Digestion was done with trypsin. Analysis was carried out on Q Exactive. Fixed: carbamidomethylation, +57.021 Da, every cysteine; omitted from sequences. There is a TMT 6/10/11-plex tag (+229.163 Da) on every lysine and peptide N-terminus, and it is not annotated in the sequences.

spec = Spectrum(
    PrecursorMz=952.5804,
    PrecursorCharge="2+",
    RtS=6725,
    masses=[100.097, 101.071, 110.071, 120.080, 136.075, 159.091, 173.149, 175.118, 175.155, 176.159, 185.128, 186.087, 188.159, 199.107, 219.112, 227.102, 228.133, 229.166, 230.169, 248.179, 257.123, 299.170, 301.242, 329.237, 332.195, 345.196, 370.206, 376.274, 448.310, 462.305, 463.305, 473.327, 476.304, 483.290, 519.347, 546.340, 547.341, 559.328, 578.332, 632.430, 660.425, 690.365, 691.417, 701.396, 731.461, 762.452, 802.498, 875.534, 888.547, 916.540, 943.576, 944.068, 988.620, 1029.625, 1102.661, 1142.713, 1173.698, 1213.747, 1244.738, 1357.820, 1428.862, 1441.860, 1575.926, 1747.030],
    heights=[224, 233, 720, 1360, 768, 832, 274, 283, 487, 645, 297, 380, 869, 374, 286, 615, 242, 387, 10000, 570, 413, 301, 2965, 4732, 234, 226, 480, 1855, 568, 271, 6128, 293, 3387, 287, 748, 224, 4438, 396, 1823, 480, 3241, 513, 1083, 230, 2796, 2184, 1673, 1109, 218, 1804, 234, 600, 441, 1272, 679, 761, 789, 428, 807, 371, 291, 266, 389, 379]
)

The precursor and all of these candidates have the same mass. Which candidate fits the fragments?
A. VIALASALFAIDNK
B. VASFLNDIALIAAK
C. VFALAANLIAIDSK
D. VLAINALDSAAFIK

C = VFALAANLIAIDSK. Matched b and y ions by option: 3 for A, 3 for B, 24 for C and 3 for D.

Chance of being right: 99%
Annotated peaks: 376.27 [y1]; 463.31 [y2]; 578.33 [y3]; 691.42 [y4]; 762.45 [y5]; 875.53 [y6]; 988.62 [y7]; 1102.66 [y8]; 1173.70 [y9]; 1244.74 [y10]; 1357.82 [y11]; 1428.86 [y12]; 1575.93 [y13]; 329.24 [b1]; 476.30 [b2]; 547.34 [b3]; 660.43 [b4]; 731.46 [b5]; 802.50 [b6]; 916.54 [b7]; 1029.63 [b8]; 1142.71 [b9]; 1213.75 [b10]; 1441.86 [b12]; 301.24 [a1]; 448.31 [a2]; 519.35 [a3]; 632.43 [a4]; 888.55 [a7]; 943.58 [precursor-18^2+]; 944.07 [precursor-17^2+]; 185.13 [int. AL]; 186.09 [int. AN]; 219.11 [int. FA]; 228.13 [int. NL]; 257.12 [int. AAN]; 299.17 [int. ANL]; 332.20 [int. FAL]; 370.21 [int. LAAN]; 120.08 [Imm-F]; 230.17 [cleaved tag]